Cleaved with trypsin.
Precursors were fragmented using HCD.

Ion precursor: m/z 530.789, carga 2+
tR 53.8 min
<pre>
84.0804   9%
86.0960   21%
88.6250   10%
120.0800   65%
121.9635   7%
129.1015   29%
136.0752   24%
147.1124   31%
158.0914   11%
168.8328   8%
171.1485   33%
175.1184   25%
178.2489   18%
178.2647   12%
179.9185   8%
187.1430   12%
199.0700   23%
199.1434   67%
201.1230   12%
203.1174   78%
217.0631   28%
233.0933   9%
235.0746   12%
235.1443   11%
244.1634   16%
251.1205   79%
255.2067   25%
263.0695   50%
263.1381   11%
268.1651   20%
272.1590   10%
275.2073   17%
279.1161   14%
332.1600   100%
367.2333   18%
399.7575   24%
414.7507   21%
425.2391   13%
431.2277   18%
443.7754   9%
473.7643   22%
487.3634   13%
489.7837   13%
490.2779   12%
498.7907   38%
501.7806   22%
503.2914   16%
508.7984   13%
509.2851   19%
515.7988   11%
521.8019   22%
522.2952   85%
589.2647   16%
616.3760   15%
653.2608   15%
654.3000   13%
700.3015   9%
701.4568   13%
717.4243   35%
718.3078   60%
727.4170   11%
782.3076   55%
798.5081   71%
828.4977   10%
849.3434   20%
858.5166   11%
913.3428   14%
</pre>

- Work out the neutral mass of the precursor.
  Result 1059.563 Da; calc: (m/z − 1.00728) × 2.

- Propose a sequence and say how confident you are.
  M[Oxidation]DPDVLVKK (prob. 0.98)

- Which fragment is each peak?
  y7 (798.5081), b2 (263.0695), precursor-CH4SO++ (498.7907), y1 (147.1124), y1-H2O (129.1015), y7++ (399.7575), b2-CH4SO (199.0700), imm(L/I) (86.0960), y2 (275.2073), y6 (701.4568), y4 (487.3634), a2 (235.0746), imm(K-NH3) (84.0804)

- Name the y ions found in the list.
  y1, y2, y4, y6 and y7.